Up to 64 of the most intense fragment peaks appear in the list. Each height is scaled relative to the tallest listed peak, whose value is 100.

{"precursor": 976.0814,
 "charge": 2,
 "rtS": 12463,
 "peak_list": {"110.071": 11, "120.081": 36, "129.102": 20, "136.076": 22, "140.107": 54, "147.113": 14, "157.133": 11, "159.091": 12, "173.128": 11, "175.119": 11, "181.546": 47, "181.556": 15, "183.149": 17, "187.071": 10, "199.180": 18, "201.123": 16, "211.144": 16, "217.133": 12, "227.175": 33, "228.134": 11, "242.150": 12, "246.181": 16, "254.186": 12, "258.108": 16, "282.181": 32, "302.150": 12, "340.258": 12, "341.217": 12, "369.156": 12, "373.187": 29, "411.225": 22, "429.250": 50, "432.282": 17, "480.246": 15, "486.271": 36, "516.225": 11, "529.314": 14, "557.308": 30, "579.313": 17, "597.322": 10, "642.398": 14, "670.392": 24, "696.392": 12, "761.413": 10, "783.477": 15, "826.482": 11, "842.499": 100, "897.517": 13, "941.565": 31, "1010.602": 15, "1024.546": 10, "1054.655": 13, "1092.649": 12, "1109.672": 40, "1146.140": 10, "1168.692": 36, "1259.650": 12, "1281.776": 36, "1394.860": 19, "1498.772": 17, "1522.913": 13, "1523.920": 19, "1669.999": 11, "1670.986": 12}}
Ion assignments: Imm-F at 120.081; y(1)-H2O+ at 129.102; y(1)+ at 147.113; a(1)+ at 157.133; int PL-CO at 183.149; int IL-CO at 199.180; int PL at 211.144; int IL at 227.175; int LN at 228.134; int GAI at 242.150; y(2)+ at 246.181; a(2)+ at 254.186; b(2)+ at 282.181; int PFG at 302.150; int ILN at 341.217; int PFGA at 373.187; int PLAE at 411.225; b(3)+ at 429.250; y(4)+ at 432.282; b(4)+ at 486.271; a(5)+ at 529.314; b(5)+ at 557.308; int PLAESV at 597.322; a(6)+ at 642.398; b(6)+ at 670.392; b(7)+ at 783.477; y(8)+ at 842.499; b(8)+ at 897.517; y(9)+ at 941.565; b(9)+ at 1010.602; y(10)+ at 1054.655; b(10)-NH3+ at 1092.649; b(10)+ at 1109.672; y(11)+ at 1168.692; y(12)+ at 1281.776; y(13)+ at 1394.860; y(15)+ at 1522.913; y(15)+ 13C at 1523.920; y(16)+ at 1669.999
Assignment: K[Propionyl]PFGAILNLVPLAESVVK, 90%
Formula: C93H155N21O24; Precursor error: -3.7 ppm; Intensity explained: 69%; Bonds covered: 12 of 17; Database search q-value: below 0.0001; Organism: Homo sapiens; Precursor neutral mass: 1950.148 Da

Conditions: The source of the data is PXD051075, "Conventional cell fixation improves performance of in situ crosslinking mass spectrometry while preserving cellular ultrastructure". Organisms in this study: Escherichia coli and Homo sapiens. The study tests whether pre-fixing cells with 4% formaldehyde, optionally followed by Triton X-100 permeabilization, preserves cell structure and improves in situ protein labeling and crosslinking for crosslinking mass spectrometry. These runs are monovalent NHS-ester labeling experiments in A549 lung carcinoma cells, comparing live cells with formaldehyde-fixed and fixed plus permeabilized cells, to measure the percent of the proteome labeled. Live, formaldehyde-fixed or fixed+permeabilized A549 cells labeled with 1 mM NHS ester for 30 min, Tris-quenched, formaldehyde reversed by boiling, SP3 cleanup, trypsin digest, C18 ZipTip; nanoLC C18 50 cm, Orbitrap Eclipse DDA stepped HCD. Sample conditions: strain: A549; material: cells; treatment: no fixation; dose: 1 mM labeling reagent; time: 30 min labeling; medium: Ham's F-12K with 10% FBS. The enzyme used for digestion was trypsin. Measured on Orbitrap Eclipse (HCD).